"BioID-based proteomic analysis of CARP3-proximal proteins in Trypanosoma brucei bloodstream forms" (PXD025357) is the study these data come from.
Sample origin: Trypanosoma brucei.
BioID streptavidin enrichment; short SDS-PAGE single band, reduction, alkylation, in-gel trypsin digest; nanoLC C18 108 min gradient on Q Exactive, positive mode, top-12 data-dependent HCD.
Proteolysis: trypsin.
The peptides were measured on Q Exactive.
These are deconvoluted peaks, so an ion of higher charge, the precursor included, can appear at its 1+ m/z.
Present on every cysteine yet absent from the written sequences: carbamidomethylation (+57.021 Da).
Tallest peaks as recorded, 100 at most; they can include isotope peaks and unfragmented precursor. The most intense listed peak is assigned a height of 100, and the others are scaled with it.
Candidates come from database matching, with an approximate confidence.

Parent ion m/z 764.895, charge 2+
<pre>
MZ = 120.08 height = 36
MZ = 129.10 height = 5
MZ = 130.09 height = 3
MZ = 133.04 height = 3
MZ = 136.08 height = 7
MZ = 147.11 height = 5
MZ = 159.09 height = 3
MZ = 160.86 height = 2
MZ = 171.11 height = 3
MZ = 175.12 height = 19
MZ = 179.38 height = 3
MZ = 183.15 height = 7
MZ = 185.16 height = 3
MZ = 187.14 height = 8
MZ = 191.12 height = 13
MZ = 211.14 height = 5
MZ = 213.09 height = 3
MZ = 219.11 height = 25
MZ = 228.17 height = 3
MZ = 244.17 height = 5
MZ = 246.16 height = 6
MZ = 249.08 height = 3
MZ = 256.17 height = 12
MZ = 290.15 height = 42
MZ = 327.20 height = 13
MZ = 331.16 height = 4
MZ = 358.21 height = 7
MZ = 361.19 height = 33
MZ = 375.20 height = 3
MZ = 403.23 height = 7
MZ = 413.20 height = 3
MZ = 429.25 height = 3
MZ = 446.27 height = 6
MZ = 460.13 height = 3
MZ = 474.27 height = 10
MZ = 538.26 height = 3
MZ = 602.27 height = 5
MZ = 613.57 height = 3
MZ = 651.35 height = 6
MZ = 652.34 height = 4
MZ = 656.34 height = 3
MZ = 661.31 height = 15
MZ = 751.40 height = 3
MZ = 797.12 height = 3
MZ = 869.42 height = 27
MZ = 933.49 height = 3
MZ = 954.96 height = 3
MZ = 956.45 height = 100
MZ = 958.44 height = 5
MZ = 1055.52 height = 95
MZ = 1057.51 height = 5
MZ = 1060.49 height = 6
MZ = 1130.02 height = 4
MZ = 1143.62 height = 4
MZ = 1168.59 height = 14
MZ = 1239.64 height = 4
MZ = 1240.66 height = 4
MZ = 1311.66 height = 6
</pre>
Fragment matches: 120.08 [Imm-F], 136.08 [Imm-Y], 175.12 [y1+], 191.12 [a2+], 219.11 [b2+], 246.16 [y2+], 256.17 [int AAL], 290.15 [b3+], 361.19 [b4+], 375.20 [y3+], 403.23 [int FAAL], 446.27 [a5+], 474.27 [b5+], 538.26 [y4+], 651.35 [y5+], 869.42 [y7+], 956.45 [y8+], 1055.52 [y9+], 1168.59 [y10+], 1239.64 [y11+]
Peptide: AFAALVSSMLYEAR [99%]
Chemical formula: C69H109N17O20S
Explained intensity: 73%
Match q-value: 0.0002
Source protein: Proteasome subunit beta type-3 (PSB3, Q9NDA1)
Precursor neutral mass: 1527.775 Da